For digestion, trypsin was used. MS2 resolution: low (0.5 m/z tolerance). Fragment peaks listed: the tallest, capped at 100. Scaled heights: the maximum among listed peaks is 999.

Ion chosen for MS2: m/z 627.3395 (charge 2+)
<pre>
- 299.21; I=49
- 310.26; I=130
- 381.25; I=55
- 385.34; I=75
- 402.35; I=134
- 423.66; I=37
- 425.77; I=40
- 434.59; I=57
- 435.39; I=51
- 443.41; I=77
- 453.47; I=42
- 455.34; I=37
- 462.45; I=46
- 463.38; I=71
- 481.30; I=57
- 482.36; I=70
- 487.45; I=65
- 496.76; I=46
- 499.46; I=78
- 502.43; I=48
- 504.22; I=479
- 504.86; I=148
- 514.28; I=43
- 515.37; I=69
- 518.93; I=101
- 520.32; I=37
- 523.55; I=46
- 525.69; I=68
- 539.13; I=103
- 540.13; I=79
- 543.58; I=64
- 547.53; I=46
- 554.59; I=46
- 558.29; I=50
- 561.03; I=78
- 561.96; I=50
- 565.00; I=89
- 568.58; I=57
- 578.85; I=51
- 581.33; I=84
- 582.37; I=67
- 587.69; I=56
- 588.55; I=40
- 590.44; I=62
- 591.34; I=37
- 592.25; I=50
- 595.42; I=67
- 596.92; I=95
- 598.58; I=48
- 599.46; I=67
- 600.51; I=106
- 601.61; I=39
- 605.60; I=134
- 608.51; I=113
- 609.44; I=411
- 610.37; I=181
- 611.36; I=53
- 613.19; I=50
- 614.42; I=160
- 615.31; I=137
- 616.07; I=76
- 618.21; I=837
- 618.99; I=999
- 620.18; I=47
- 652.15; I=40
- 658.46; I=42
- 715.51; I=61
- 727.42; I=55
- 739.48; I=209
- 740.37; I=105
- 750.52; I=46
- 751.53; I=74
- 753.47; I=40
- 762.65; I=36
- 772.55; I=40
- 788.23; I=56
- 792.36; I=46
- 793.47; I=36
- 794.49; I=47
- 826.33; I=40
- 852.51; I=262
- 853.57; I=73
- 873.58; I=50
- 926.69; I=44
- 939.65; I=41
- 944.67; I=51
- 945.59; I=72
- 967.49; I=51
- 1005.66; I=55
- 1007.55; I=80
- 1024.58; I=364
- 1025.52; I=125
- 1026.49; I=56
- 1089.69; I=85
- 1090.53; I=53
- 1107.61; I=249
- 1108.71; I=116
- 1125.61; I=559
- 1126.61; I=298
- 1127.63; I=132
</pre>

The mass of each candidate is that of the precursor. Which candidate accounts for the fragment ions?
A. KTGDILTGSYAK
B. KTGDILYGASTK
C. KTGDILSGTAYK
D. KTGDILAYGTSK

Candidate C: KTGDILSGTAYK. Matched b and y ions per candidate: 13 for A, 11 for B, 17 for C and 9 for D.

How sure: high
Peak identities:
m/z 310.26: y(2)+
m/z 381.25: y(3)+
m/z 402.35: b(4)+
m/z 482.36: y(4)+
m/z 515.37: b(5)+
m/z 618.21: prec-H2O++
m/z 715.51: b(7)+
m/z 739.48: y(7)+
m/z 740.37: y(7)+ 13C
m/z 772.55: b(8)+
m/z 852.51: y(8)+
m/z 853.57: y(8)+ 13C
m/z 873.58: b(9)+
m/z 967.49: y(9)+
m/z 1007.55: y(10)-NH3+
m/z 1024.58: y(10)+
m/z 1025.52: y(10)+ 13C
m/z 1089.69: b(11)-H2O+
m/z 1107.61: b(11)+
m/z 1108.71: b(11)+ 13C
m/z 1125.61: y(11)+
m/z 1126.61: y(11)+ 13C